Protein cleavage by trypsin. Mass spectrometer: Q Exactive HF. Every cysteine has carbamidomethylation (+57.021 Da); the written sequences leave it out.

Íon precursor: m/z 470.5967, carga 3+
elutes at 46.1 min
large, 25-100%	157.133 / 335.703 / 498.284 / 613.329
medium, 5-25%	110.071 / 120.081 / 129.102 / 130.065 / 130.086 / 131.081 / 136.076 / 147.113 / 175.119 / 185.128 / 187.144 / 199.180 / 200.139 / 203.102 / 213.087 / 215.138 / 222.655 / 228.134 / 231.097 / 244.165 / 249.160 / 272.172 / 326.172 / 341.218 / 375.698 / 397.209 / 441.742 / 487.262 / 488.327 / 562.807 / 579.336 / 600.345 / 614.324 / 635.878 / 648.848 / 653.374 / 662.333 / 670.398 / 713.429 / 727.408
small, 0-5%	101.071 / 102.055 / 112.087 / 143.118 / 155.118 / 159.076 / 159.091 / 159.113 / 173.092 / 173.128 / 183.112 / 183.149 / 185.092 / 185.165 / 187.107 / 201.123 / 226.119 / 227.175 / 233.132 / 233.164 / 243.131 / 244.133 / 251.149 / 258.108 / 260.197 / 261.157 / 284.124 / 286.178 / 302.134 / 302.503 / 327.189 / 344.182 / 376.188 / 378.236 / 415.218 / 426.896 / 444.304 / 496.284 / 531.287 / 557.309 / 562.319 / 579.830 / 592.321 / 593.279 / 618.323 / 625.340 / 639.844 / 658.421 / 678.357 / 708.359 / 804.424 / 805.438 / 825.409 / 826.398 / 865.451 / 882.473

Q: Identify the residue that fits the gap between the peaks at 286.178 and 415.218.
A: A difference of 129.040 is observed; it matches glutamate (E), residue mass 129.043.

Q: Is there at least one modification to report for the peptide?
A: No modification to report.

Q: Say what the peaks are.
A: y1 +R 175.119, y3 +LR 444.304, y3++ 222.655, y5 +PE 670.398, y5++ 335.703, y7 +PD 882.473, y7++ 441.742, y8++ +L 498.284, y9++ +E 562.807, y10++ +T 613.329, y11++ +A 648.848, b2 +LA 185.128, b3 +T 286.178, b4 +E 415.218, y5-NH3 653.374, y5-NH3++ 327.189, y7-NH3 865.451, y11-H2O++ 639.844, b4-H2O 397.209, a2 157.133, int(ATE-H2O) 284.124, int(ATE) 302.134, int(LPD) 326.172, int(TEL) 344.182, int(PELR) 496.284, Imm-E 102.055, Imm-R-NH3 112.087

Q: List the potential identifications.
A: {"LATELPDPELRR": 0.99}
Likely interfering peptide: NLIIPGGTR (2+), giving b2 228.134, b3 341.218, y5 487.262, y6 600.345, y7 713.429